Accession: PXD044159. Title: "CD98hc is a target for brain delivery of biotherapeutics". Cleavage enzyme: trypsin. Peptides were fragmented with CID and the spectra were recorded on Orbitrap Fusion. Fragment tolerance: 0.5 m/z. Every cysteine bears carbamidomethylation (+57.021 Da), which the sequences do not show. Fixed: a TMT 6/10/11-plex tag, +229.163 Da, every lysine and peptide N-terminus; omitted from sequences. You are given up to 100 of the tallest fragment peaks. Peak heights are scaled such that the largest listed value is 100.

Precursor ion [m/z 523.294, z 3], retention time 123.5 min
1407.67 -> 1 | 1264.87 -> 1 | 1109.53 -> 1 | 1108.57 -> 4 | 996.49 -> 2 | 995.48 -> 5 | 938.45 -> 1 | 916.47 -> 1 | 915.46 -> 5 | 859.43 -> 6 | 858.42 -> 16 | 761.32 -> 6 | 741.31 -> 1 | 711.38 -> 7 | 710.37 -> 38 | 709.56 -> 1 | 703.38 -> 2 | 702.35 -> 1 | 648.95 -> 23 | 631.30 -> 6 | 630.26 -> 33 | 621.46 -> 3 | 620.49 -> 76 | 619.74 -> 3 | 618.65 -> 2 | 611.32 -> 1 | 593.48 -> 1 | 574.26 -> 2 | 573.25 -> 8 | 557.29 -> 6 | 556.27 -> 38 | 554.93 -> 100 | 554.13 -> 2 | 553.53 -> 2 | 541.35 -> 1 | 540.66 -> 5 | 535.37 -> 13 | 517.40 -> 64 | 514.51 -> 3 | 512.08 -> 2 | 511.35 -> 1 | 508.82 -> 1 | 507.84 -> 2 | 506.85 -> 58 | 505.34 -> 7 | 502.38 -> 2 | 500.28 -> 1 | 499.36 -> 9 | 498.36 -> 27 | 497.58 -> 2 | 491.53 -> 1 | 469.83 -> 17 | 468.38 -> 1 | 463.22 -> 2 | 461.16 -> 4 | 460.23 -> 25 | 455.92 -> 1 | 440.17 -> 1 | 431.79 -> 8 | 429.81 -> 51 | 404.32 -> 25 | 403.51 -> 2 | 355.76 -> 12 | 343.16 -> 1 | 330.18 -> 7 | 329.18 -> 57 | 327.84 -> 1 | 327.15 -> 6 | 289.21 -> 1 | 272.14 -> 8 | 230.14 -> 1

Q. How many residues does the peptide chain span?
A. Its length is 14 residues.

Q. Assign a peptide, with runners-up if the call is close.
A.
1. VGLGPGPMGLMGPR (0.99)

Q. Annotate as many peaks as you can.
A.
  272.14 y2
  327.15 b5^2+
  329.18 y3 or b1
  355.76 b6^2+
  404.32 b7^2+
  429.81 y8^2+
  460.23 y4
  461.16 y4 M+1
  469.83 b8^2+
  498.36 b9^2+
  506.85 y10^2+
  517.40 parent-H2O^3+
  535.37 y11^2+
  554.93 b10^2+
  556.27 b4
  557.29 b4 M+1
  573.25 y5
  574.26 y5 M+1
  620.49 b11^2+ or y13^2+
  630.26 y6
  631.30 y6 M+1
  648.95 b12^2+
  710.37 b6
  711.38 b6 M+1
  761.32 y7
  858.42 y8
  859.43 y8 M+1
  915.46 y9
  916.47 y9 M+1
  938.45 b8
  995.48 b9
  996.49 b9 M+1
  1108.57 b10
  1109.53 b10 M+1

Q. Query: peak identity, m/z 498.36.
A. At m/z 498.36 the ion is b9^2+, which denotes the first 9 residues (VGLGPGPMG), charge 2+.

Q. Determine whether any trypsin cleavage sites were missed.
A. None were missed.

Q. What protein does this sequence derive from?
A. Collagen alpha-2(I) chain (COL1A2, P08123), residues 86 to 99.

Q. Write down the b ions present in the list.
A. b4, b5, b6, b7, b8, b9, b10 and b12.